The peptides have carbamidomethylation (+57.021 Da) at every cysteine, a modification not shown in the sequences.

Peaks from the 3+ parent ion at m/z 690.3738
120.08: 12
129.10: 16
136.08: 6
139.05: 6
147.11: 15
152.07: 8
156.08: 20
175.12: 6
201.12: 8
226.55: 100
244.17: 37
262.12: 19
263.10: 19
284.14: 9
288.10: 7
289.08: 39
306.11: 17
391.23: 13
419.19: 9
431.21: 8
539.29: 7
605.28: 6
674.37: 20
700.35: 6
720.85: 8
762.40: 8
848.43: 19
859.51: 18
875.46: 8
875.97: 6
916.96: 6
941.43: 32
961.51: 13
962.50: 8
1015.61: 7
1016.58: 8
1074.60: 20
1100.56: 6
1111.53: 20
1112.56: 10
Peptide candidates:
1. RGEPVTADDIGVGGALAVLMK 90%
Modified residues: none; Precursor error: +0.4 ppm; Intensity explained: 21%; Bond coverage: 7 of 20; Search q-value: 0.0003; Measured neutral mass: 2068.100 Da
Peak annotations:
- y1-H2O, 129.10
- y1, 147.11
- y3, 391.23
- b5, 539.29
- y9, 859.51
- b9, 941.43
- y11, 1015.61
- b11, 1111.53

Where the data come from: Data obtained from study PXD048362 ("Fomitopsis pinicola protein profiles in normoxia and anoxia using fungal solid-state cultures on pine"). The sample analysed here came from Fomitopsis pinicola. Proteolytic enzyme: trypsin. The instrument was Orbitrap Exploris 480.